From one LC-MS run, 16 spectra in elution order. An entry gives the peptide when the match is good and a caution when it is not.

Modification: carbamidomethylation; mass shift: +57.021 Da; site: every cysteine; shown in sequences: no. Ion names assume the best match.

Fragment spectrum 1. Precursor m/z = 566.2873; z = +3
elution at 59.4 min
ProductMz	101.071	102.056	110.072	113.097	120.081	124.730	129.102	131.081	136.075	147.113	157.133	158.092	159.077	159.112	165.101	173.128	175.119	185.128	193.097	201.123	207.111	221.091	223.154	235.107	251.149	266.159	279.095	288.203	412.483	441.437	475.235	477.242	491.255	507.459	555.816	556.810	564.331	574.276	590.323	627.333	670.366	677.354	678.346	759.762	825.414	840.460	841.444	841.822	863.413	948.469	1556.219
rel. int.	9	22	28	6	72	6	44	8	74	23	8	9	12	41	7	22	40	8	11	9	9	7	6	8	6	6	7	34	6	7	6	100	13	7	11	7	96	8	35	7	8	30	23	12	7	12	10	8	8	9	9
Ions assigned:
175.119 → y1
477.242 → y5
590.323 → y6
677.354 → y7
863.413 → y9
266.159 → b2
670.366 → b6
948.469 → b8
158.092 → y1-NH3
131.081 → int. AS-CO
159.077 → int. AS
173.128 → int. IS-CO
201.123 → int. IS
207.111 → int. SF-CO
235.107 → int. SF
279.095 → int. YD
110.072 → H immonium
120.081 → F immonium
136.075 → Y immonium
Leading candidate: KHGISFYDASLGTSGR at M+1
Estimated probability: 0.99
Mods: none
Molecular formula: C74H114N22O24
Source protein: Nucleolar pre-ribosomal-associated protein 1 (Urb1, Q571H0)
Species: Mus musculus
Measured neutral mass: 1695.840 Da (M+1 peak)

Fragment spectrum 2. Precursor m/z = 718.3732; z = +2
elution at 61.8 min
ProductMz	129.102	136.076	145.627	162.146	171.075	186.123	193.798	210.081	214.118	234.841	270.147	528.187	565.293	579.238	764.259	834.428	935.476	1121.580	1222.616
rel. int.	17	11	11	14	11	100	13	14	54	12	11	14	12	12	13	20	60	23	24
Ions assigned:
834.428 → y7
935.476 → y8
1121.580 → y10
1222.616 → y11
214.118 → b2
186.123 → a2
Leading candidate: NVTSVTSLTTQ[Deamidated]QR
Estimated probability: 0.45
Competing matches: NVTSVTSLTTQQ[Deamidated]R (0.35)
The doubt is over which residue is modified.
Source protein: Myb-binding protein 1A (Mybbp1a, Q7TPV4)
Species: Mus musculus
Measured neutral mass: 1434.732 Da

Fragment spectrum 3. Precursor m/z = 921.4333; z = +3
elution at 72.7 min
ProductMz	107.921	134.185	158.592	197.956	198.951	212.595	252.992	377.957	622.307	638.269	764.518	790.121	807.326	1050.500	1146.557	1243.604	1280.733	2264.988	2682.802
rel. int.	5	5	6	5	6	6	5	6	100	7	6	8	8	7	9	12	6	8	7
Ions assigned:
1146.557 → y11
1243.604 → y12
622.307 → y12++
Leading candidate: M[Oxidation]KETIQGTGSWGPEPPGPGTTYSNPR at M+1
Estimated probability: 0.60
Measured neutral mass: 2761.278 Da (M+1 peak)

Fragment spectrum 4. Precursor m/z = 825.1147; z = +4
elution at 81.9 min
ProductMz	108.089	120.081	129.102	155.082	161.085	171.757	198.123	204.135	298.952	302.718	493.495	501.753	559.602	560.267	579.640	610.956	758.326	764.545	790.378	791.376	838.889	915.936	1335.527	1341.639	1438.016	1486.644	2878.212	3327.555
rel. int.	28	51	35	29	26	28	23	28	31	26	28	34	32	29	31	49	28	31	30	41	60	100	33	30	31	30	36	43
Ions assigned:
204.135 → y2
501.753 → y9++
790.378 → y14++
838.889 → y15++
559.602 → y15+++
915.936 → y17++
610.956 → y17+++
1335.527 → b11
129.102 → y1-H2O
155.082 → int. PG
560.267 → int. PPYTT
120.081 → F immonium
Leading candidate: CCNHPYLFDGAEPGPPYTTDM[Oxidation]HLVTNSGK at M+3
Estimated probability: 0.60
Measured neutral mass: 3296.430 Da (M+3 peak)

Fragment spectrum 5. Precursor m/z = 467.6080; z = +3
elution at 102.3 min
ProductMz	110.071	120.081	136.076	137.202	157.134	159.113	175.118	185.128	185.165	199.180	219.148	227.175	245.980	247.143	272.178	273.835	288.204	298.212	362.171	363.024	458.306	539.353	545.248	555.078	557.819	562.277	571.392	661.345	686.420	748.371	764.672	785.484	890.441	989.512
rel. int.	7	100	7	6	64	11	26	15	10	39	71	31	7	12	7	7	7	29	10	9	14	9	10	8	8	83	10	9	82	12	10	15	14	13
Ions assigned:
175.118 → y1
288.204 → y2
562.277 → y4
661.345 → y5
748.371 → y6
890.441 → y8
989.512 → y9
185.128 → b2
298.212 → b3
545.248 → y4-NH3
157.134 → a2
Leading candidate: ALLLVAASVNCLR at M+1
Estimated probability: 0.99
Mods: only the fixed ones
Molecular formula: C61H110N18O17S
Source protein: Nucleoporin NUP188 (Nup188, Q6ZQH8)
Species: Mus musculus
Measured neutral mass: 1399.802 Da (M+1 peak)

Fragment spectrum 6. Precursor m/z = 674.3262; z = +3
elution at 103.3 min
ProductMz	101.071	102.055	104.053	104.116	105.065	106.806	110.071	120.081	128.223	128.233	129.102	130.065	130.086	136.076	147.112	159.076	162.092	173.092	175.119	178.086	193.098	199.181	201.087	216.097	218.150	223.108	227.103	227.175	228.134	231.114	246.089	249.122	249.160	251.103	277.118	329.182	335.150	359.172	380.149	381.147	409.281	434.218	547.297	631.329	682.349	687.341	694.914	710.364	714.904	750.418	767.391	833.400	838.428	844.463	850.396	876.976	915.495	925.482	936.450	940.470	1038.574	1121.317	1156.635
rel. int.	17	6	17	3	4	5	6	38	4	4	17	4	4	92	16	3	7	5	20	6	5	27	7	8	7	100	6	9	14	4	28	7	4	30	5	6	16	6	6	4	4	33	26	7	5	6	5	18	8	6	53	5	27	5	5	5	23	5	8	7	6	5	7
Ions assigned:
175.119 → y1
335.150 → y2
434.218 → y3
547.297 → y4
710.364 → y5
767.391 → y6
838.428 → y7
246.089 → b2
359.172 → b3
687.341 → b6
850.396 → b7
936.450 → y17-NH3++
833.400 → b7-NH3
173.092 → int. TA
216.097 → int. SQ
228.134 → int. NL
329.182 → int. LSQ
101.071 → Q immonium
104.053 → M immonium
136.076 → Y immonium
Leading candidate: MNLSQLYGSSTAGYIVCR at M+1
Estimated probability: 0.99
Mods: only the fixed ones
Molecular formula: C86H138N24O28S2
Source protein: Nuclear pore complex protein Nup160 (Nup160, Q9Z0W3)
Species: Mus musculus
Measured neutral mass: 2019.957 Da (M+1 peak)

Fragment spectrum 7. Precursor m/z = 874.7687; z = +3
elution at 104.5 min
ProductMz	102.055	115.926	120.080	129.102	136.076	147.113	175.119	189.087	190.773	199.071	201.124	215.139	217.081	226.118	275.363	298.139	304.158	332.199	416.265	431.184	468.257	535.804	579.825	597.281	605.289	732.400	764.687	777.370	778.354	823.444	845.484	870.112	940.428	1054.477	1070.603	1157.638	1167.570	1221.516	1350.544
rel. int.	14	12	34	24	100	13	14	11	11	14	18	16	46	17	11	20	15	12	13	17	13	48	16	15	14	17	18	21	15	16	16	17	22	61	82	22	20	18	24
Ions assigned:
147.113 → y1
732.400 → y6
845.484 → y7
1070.603 → y9
535.804 → y9++
1157.638 → y10
1221.516 → b11
1350.544 → b12
129.102 → y1-H2O
597.281 → b5-H2O
102.055 → a1
201.124 → a2
215.139 → int. IT
226.118 → int. PQ
136.076 → Y immonium
Leading candidate: EVKEEGSPDSYELSPQLEELITK at M+2
Estimated probability: 0.90
Mods: none
Molecular formula: C114H182N26O44
Source protein: Retinoic acid receptor gamma (Rarg, P18911)
Species: Mus musculus
Measured neutral mass: 2621.284 Da (M+2 peak)

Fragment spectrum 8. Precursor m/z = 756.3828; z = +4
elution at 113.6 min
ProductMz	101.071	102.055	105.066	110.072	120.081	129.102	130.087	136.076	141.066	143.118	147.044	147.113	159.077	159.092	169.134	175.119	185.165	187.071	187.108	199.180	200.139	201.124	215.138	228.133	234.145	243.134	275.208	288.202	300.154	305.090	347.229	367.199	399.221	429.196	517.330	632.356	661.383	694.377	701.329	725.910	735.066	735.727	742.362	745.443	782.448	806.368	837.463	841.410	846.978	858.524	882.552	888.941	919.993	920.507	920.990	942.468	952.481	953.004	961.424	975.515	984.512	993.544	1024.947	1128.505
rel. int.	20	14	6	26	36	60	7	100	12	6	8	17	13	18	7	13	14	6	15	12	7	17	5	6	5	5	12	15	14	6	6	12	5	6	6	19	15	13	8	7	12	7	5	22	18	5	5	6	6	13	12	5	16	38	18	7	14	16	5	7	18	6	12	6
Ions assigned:
147.113 → y1
234.145 → y2
347.229 → y3
517.330 → y5
632.356 → y6
745.443 → y7
858.524 → y8
1024.947 → b17++
129.102 → y1-H2O
130.087 → y1-NH3
105.066 → b2-NH3++
399.221 → int. IIDG
101.071 → Q immonium
136.076 → Y immonium
159.092 → W immonium
Leading candidate: KPTWMCPVCDKPAAYDQLIIDGLLSK at M+3
Estimated probability: 0.90
Mods: only the fixed ones
Molecular formula: C135H215N33O39S3
Source protein: E3 SUMO-protein ligase PIAS4 (Pias4, Q9JM05)
Species: Mus musculus
Measured neutral mass: 3021.502 Da (M+3 peak)

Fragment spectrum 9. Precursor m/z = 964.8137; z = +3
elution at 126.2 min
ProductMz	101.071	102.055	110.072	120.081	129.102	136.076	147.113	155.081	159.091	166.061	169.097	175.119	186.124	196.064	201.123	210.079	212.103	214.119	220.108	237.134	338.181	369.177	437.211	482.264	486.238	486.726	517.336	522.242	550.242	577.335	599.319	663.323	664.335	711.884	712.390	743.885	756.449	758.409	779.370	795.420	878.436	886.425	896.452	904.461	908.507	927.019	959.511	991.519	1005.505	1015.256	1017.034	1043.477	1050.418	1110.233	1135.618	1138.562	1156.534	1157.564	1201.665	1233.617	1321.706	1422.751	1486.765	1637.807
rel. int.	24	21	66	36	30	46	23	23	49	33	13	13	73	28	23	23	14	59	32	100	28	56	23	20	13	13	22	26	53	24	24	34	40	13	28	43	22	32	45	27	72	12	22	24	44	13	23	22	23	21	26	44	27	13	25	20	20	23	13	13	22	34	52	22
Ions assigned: none made
Leading candidate: no confident match
Measured neutral mass: 2891.419 Da

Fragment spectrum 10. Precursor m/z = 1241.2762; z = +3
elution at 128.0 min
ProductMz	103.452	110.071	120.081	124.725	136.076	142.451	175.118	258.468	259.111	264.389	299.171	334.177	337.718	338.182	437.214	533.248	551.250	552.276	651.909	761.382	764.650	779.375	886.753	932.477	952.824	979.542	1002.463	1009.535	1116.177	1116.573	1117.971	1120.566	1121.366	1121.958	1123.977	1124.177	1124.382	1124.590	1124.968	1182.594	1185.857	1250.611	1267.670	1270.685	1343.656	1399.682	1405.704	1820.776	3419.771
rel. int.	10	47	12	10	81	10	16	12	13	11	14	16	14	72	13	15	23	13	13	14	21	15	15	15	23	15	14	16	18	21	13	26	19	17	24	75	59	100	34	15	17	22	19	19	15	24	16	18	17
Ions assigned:
175.118 → y1
338.182 → y2
552.276 → y4
1002.463 → y8
334.177 → b3
299.171 → int. LGQ
110.071 → H immonium
120.081 → F immonium
136.076 → Y immonium
Leading candidate: GIYYQAEVLGQPIVWIAPYAFSHDHPTDVDYR at M+1
Estimated probability: 0.55
Competing matches: GIYYQAEVLGQ[Deamidated]PIVWIAPYAFSHDHPTDVDYR (0.05)
Either deamidation, or the instrument picked a heavier isotope.
Measured neutral mass: 3720.807 Da (M+1 peak)

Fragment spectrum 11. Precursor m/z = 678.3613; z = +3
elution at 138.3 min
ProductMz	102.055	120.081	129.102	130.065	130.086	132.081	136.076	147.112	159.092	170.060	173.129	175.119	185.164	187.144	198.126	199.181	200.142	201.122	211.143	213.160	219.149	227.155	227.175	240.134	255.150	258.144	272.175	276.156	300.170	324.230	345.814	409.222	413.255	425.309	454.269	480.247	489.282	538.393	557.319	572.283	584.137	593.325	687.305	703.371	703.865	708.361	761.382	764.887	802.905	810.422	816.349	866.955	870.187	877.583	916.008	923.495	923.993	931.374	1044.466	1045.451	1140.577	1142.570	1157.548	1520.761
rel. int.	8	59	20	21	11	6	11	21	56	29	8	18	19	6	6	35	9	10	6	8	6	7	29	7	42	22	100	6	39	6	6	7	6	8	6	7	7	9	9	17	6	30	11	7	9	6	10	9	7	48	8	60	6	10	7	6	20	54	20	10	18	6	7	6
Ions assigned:
147.112 → y1
276.156 → y2
480.247 → y4
593.325 → y5
708.361 → y6
703.371 → y12++
1520.761 → y13
810.422 → y14++
866.955 → y15++
923.495 → y16++
300.170 → b2
413.255 → b3
129.102 → y1-H2O
130.086 → y1-NH3
258.144 → y2-H2O
272.175 → a2
185.164 → int. IV-CO
199.181 → int. LI-CO
213.160 → int. IV
227.175 → int. LI
102.055 → E immonium
120.081 → F immonium
159.092 → W immonium
923.993 → y16++ isotope
Leading candidate: WLIVDEADRILDLGFEK at M+1
Estimated probability: 0.99
Mods: none
Molecular formula: C94H146N22O28
Source protein: ATP-dependent DNA helicase DDX31 (Ddx31, Q6NZQ2)
Species: Mus musculus
Measured neutral mass: 2032.062 Da (M+1 peak)

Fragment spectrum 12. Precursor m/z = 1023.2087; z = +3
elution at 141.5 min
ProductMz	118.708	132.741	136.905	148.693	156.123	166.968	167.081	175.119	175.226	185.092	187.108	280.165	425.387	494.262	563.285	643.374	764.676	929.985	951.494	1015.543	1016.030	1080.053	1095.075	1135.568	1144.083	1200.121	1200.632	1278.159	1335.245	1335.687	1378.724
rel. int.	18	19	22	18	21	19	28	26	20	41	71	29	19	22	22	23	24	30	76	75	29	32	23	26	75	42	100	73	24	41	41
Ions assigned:
175.119 → y1
643.374 → y11++
929.985 → y16++
1200.121 → y21++
1278.159 → y23++
494.262 → b5-H2O
187.108 → a2
1200.632 → y21++ isotope
Leading candidate: DVPSLGVLQEGLLCQGDSLDKVQDLLVR at M+1
Estimated probability: 0.35
Competing matches: DVPSLGVLQEGLLCQ[Deamidated]GDSLDKVQDLLVR (0.10)
Either deamidation, or the instrument picked a heavier isotope.
Measured neutral mass: 3066.604 Da (M+1 peak)

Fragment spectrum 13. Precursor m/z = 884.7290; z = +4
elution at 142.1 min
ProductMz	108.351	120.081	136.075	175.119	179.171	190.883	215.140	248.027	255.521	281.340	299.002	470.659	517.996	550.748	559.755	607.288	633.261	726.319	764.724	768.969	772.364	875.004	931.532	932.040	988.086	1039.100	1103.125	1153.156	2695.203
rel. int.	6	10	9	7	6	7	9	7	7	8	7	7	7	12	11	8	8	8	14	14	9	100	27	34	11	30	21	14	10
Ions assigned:
175.119 → y1
768.969 → y14++
875.004 → y16++
931.532 → y17++
988.086 → y18++
1103.125 → y20++
726.319 → b6
559.755 → b9++
550.748 → b9-H2O++
607.288 → b10-H2O++
772.364 → b13-NH3++
215.140 → int. TL
136.075 → Y immonium
932.040 → y17++ isotope
Leading candidate: SCDHILYQTLVETLIPDVLRPVPSSLTQAIR at M+1
Estimated probability: 0.90
Mods: only the fixed ones
Molecular formula: C157H260N42O48S
Source protein: DNA-binding protein RFX2 (Rfx2, P48379)
Species: Mus musculus
Measured neutral mass: 3534.887 Da (M+1 peak)

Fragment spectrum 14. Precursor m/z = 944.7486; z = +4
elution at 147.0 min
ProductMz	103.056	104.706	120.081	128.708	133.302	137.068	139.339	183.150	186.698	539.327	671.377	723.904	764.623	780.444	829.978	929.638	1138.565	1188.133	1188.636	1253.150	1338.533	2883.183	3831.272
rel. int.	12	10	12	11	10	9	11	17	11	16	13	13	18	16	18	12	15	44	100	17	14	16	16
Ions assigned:
539.327 → y5
723.904 → y13++
780.444 → y14++
829.978 → y15++
1188.133 → y21++
120.081 → F immonium
1188.636 → y21++ isotope
Leading candidate: SSSSLGVPLTEVIEPLDFEDVLLSRPPEVEPGPLR at M+2
Estimated probability: 0.60
Measured neutral mass: 3774.965 Da (M+2 peak)

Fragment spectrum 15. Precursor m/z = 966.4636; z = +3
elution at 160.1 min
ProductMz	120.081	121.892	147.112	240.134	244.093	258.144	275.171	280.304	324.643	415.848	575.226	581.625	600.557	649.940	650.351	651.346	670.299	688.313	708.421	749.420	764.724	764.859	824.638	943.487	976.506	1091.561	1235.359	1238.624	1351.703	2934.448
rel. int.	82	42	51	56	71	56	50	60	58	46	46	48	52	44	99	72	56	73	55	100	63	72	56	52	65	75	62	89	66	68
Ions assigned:
147.112 → y1
275.171 → y2
650.351 → y5
749.420 → y6
1091.561 → y9
1238.624 → y10
1351.703 → y11
575.226 → b5
688.313 → b6
258.144 → y2-NH3
670.299 → b6-H2O
244.093 → int. EN
120.081 → F immonium
Leading candidate: SETEQLQEELN[Deamidated]ENLFDNLVDFLQK at M+1
Estimated probability: 0.40
Competing matches: SETEQLQEELNEN[Deamidated]LFDNLVDFLQK at M+1 (0.30); SETEQLQEELNENLFDNLVDFLQK at M+2 (0.15); SETEQLQ[Deamidated]EELNENLFDNLVDFLQK at M+1 (0.05)
Either deamidation, or the instrument picked a heavier isotope.
Source protein: Origin recognition complex subunit 3 (Orc3, Q9JK30)
Species: Mus musculus
Measured neutral mass: 2896.369 Da (M+1 peak)

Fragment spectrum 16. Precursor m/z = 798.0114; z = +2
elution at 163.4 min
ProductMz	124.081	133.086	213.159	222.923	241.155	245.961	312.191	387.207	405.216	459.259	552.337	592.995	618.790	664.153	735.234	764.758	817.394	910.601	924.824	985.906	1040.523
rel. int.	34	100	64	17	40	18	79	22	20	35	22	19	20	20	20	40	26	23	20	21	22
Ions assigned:
910.601 → y8
241.155 → b2
312.191 → b3
459.259 → b4
213.159 → a2
552.337 → int. PVIEL
Leading candidate: [Delta:H(2)C(2)]-TLAFLIPVIELIVK
Estimated probability: 0.40
Measured neutral mass: 1594.008 Da

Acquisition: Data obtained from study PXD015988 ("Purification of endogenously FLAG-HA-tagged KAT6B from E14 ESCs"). Sampled organism(s): Mus musculus. The sample: strain: E14 embryonic stem cells; material: nuclear extract; genotype: endogenous N-terminal FLAG-HA-tagged Kat6b; treatment: FLAG affinity purification, bait KAT6B; extract: anti-FLAG pull-down eluate, in-gel trypsin digest. The enzyme used for digestion was trypsin. Instrument used: Orbitrap Fusion Lumos. Fragmentation used: HCD.